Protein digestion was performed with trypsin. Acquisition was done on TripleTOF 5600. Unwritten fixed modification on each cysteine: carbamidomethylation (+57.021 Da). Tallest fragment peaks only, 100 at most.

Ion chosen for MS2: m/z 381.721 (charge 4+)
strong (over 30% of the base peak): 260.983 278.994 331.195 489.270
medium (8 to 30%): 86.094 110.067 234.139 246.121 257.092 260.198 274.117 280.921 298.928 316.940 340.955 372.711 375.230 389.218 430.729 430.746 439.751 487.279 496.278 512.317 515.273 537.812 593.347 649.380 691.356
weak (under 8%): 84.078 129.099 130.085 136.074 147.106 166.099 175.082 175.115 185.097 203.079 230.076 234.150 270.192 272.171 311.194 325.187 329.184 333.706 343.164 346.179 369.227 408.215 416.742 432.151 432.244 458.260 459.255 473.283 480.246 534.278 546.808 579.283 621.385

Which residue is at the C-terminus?
Lysine [K].

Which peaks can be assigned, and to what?
86.09 Imm-L/I | 130.09 y1-NH3 | 270.19 b2 | 325.19 b5^2+ | 331.20 y3 | 389.22 b6^2+ | 430.75 b7-H2O^2+ | 432.24 y4 | 439.75 b7^2+ | 487.28 b8-H2O^2+ | 496.28 b8^2+ | 512.32 b4 | 515.27 y5-H2O | 537.81 b9-H2O^2+ | 546.81 b9^2+ | 649.38 b5

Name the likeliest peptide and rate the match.
#1 LRIEHQTITTPSK (prob. 90%)

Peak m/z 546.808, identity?
Ion: b9^2+. m/z: 546.808. Corresponds to the first 9 residues (LRIEHQTIT), charge 2+.

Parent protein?
Replication factor C subunit 3 (RFC3, P40938), residues 67 to 79.